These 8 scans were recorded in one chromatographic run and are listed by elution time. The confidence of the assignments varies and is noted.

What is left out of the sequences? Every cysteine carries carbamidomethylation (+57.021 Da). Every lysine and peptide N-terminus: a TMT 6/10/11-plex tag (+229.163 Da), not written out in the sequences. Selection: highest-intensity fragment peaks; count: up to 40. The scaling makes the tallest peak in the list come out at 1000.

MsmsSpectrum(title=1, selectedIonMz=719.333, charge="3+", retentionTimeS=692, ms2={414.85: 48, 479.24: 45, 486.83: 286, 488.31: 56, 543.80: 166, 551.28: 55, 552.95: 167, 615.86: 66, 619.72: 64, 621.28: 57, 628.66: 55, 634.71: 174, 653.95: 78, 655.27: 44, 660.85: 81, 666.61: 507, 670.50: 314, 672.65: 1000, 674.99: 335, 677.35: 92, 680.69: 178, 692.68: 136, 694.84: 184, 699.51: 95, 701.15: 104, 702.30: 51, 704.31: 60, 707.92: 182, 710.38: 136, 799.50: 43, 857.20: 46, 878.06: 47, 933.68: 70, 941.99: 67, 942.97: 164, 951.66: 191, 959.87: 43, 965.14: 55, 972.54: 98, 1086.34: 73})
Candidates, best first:
1. QRT[Phospho]LEDEEEQERER (0.90)
Cleavages seen: 3 of 13; From protein: Ladinin-1 (Lad1, P57016); Residues: 17-30
Interpreted peaks: {"y10^2": 674.99, "y8^2": 552.95, "y8-H2O^2": 543.80, "b4-H3PO4": 710.38, "b3-H2O": 677.35, "y7^2": 488.31, "b12-H3PO4^2": 878.06, "y7-H2O^2": 479.24}

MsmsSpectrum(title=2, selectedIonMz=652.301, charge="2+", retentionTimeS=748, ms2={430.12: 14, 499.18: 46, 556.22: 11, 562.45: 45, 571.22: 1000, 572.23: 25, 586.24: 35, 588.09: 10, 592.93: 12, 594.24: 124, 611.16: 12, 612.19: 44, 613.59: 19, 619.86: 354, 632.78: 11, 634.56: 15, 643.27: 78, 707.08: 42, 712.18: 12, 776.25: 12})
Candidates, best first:
1. SIS[Phospho]SPSM[Oxidation]NR (0.65)
2. SISS[Phospho]PSM[Oxidation]NR (0.20)
From protein: Kinesin family member 13B (Kif13b, A0A286YCV9); Residues: 1378-1386
Interpreted peaks for the first candidate: {"y5": 619.86, "p-H2O^2": 643.27, "b3-H3PO4": 499.18, "y6": 707.08, "b4-H3PO4": 586.24, "y7-H3PO4": 776.25}

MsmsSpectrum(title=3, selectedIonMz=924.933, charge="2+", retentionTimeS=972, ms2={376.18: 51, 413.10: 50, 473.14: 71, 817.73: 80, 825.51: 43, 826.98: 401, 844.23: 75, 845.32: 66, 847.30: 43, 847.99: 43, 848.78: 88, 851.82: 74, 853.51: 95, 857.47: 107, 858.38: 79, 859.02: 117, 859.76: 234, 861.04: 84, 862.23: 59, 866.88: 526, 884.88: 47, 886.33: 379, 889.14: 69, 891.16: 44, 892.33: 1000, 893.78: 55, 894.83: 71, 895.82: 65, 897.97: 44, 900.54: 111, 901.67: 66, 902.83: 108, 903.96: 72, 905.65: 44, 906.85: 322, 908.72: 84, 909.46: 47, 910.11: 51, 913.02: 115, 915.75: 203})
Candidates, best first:
1. NS[Phospho]PQSS[Phospho]PTSTPK (0.60)
2. NS[Phospho]PQS[Phospho]SPTSTPK (0.10)
3. NSPQS[Phospho]S[Phospho]PTSTPK (0.10)
4. NS[Phospho]PQSSPTST[Phospho]PK (0.05)
Interpreted peaks for the first candidate: {"b6-H3PO4": 892.33, "p-H2O^2": 915.75, "y2": 473.14, "y1": 376.18, "b2-H3PO4": 413.10}

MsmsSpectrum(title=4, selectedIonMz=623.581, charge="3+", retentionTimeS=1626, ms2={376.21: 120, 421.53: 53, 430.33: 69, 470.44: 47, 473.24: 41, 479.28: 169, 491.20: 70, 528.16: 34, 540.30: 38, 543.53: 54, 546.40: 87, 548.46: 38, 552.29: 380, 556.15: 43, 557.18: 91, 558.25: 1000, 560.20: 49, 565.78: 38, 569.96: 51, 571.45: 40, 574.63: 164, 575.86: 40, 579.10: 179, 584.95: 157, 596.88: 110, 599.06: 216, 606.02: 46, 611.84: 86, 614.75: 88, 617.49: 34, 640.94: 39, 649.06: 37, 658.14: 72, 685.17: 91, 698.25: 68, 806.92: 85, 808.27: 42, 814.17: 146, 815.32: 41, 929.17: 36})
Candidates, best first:
1. YYEEDS[Phospho]DS[Phospho]DK (0.99)
Cleavages seen: 7 of 9; From protein: E3 ubiquitin-protein ligase Praja-1 (Pja1, O55176); Residues: 312-321
Interpreted peaks: {"y6-H3PO4^2": 479.28, "b4": 814.17, "y1": 376.21, "b7-H3PO4^2": 557.18, "b3": 685.17, "y3": 658.14, "y2": 491.20, "b9-H3PO4^2": 698.25, "y7-H3PO4^2": 543.53, "y5-H3PO4^2": 421.53, "y3-H3PO4": 560.20, "y5^2": 470.44, "b2": 556.15, "b4 13C": 815.32, "y2-H2O": 473.24}

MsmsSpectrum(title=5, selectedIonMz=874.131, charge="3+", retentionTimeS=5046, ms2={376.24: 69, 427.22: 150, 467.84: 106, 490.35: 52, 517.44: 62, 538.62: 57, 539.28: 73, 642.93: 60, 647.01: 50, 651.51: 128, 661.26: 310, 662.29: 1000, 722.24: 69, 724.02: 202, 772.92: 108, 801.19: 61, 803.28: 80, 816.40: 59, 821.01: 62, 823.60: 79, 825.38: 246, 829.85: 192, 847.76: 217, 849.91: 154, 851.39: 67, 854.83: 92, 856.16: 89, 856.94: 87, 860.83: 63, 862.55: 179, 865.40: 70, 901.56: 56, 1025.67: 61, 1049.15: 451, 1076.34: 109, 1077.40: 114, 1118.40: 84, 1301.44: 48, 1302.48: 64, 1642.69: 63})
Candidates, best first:
1. RPLS[Phospho]GPDVSTPQPGSLTSGTK (0.75)
2. RPLSGPDVST[Phospho]PQPGSLTSGTK (0.10)
From protein: Serine/threonine-protein kinase PAK 4 (Pak4, Q8BTW9); Residues: 178-198
Interpreted peaks for the first candidate: {"b12-H3PO4^2": 724.02, "b14^2": 849.91, "y11^2 or b10-H2O^2": 651.51, "y9": 1076.34, "b12^2": 772.92, "b7-H3PO4^2": 467.84, "y20^2": 1118.40, "b5-NH3": 803.28, "y1": 376.24, "b10-NH3": 1302.48, "b8-H3PO4^2": 517.44, "b14-H3PO4^2": 801.19, "y9^2": 538.62, "y8^2": 490.35}

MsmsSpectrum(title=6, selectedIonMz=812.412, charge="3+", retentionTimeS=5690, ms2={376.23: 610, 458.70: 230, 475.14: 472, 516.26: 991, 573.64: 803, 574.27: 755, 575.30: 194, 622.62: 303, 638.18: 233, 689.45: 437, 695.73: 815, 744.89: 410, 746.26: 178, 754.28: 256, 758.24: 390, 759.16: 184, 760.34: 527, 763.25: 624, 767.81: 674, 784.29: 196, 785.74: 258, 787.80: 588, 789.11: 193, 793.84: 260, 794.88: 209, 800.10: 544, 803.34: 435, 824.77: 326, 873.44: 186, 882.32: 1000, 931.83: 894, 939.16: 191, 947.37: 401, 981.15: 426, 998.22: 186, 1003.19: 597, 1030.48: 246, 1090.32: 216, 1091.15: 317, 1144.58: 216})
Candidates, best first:
1. LKFS[Phospho]DDEDEEDVVK (0.99)
Cleavages seen: 6 of 13; From protein: Protein PRRC2B (Prrc2b, Q7TPM1); Residues: 384-397
Interpreted peaks: {"b11-H3PO4^2": 882.32, "b5-H3PO4^2": 516.26, "b12-H3PO4^2 or b11^2": 931.83, "b8-H3PO4^2": 695.73, "y3": 574.27, "y1": 376.23, "b9-H3PO4^2": 760.34, "y2": 475.14, "y4": 689.45, "b12^2": 981.15, "b8^2": 744.89, "y6": 947.37, "b10-H3PO4^2": 824.77, "b6^2": 622.62, "y11-H2O^2": 785.74, "b13^2": 1030.48, "b7-H3PO4^2": 638.18, "b4-H3PO4^2": 458.70, "y3 13C": 575.30, "y13-H3PO4^2": 998.22}

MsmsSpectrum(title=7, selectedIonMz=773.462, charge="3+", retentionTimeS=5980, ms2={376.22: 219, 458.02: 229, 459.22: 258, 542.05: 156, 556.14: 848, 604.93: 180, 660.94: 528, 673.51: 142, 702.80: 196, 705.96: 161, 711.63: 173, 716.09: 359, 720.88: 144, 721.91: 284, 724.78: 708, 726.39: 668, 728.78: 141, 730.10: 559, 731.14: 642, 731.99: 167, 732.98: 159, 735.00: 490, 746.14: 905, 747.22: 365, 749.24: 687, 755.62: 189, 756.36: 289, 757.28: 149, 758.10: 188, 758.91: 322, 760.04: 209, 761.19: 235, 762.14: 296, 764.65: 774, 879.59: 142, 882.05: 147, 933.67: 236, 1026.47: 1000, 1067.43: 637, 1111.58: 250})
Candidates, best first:
1. EVVKPVPITS[Phospho]PAVSK (0.95)
Cleavages seen: 6 of 14; From protein: PDZ and LIM domain protein 5 (Pdlim5, Q8CI51); Residues: 102-116
Interpreted peaks: {"b10-H3PO4^2": 746.14, "y8^2": 556.14, "y5": 730.10, "b8^2": 660.94, "y8": 1111.58, "b2 or b4^2": 458.02, "y1": 376.22, "y9^2": 604.93, "b9^2": 711.63}

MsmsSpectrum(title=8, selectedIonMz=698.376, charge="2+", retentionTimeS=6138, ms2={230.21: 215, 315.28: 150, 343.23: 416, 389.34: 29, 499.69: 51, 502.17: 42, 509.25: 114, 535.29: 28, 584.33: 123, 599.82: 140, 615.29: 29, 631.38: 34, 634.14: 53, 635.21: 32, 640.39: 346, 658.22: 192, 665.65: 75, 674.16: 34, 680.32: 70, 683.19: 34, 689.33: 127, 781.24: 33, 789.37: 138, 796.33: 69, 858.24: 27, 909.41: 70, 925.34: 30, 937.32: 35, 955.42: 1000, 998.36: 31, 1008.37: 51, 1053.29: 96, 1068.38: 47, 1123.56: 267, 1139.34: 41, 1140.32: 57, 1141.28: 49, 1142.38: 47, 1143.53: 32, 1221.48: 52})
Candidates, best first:
1. LPS[Phospho]SSLLVDR (0.90)
2. LPSSS[Phospho]LLVDR (0.05)
Cleavages seen: 6 of 9; From protein: Starch-binding domain-containing protein 1 (Stbd1, Q8C7E7); Residues: 165-174
Interpreted peaks for the first candidate: {"y9-H3PO4": 955.42, "b1": 343.23, "b9-H3PO4": 1123.56, "a1": 315.28, "y7": 789.37, "p-H2O^2": 689.33, "b3-H3PO4": 509.25, "y9": 1053.29, "b7-H3PO4": 909.41, "b6-H3PO4": 796.33, "b9": 1221.48, "b8-H3PO4": 1008.37, "y4": 502.17, "b5-H3PO4": 683.19, "b5": 781.24, "y3": 389.34, "y5": 615.29, "y8-H3PO4": 858.24}

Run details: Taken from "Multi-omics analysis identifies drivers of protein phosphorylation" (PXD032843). Sample origin: Mus musculus. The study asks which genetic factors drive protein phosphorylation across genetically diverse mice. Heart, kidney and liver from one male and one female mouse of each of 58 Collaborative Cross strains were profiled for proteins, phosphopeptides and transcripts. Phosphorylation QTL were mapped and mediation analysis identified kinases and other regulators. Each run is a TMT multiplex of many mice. Protein cleavage by trypsin. Fragmentation was carried out by CID. Fragment m/z values are accurate only to about 0.5.